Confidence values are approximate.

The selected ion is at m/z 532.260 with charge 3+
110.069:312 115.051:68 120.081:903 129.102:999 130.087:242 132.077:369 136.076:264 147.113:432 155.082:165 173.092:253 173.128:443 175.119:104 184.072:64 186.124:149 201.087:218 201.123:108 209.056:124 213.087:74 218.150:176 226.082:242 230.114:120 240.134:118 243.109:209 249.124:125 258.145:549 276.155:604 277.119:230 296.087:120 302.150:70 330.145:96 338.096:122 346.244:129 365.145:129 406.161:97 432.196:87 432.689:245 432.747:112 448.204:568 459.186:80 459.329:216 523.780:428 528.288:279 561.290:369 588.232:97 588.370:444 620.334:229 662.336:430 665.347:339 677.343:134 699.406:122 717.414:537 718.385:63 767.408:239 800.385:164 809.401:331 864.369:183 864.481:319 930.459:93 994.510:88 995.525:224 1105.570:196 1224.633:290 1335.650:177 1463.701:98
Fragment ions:
y1	147.11
y2	276.16
y4	448.20
y5	561.29
y6	662.34
y7	809.40
b2	243.11
y1-H2O	129.10
y1-NH3	130.09
y2-H2O	258.15
y12-NH3	1335.65
y13-NH3	1463.70
b2-NH3	226.08
immonium F	120.08
Rank 1: NQETQGKFTIGDEK - very strong
Modified residues: none | Backbone bonds with an ion: 7 of 13 | Source protein: hydroxyacylglutathione hydrolase (SMACR_02597, A0A8S9A722) | Taxon: Sordaria macrospora | Observed mass: 1593.758 Da | Residues the ladder does not order: N1-Q2, E3-K7, G11-D12
Probably mixed in: EAFEELKAK (2+), giving b2 201.09, y2 218.15, y3 346.24, y4 459.33, y5 588.37, y6 717.41, y7 864.48

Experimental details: The sample analysed here came from Sordaria macrospora. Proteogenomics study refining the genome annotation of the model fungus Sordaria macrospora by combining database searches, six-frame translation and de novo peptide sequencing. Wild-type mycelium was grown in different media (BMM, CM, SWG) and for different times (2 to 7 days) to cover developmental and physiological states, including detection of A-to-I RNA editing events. Sample conditions: strain: R19027 (wild type); genotype: wild type; genome: PRJNA391581; material: mycelium; time: 7 days; medium: BMM liquid medium; method: trypsin digestion, pH 8. Proteolysis: trypsin.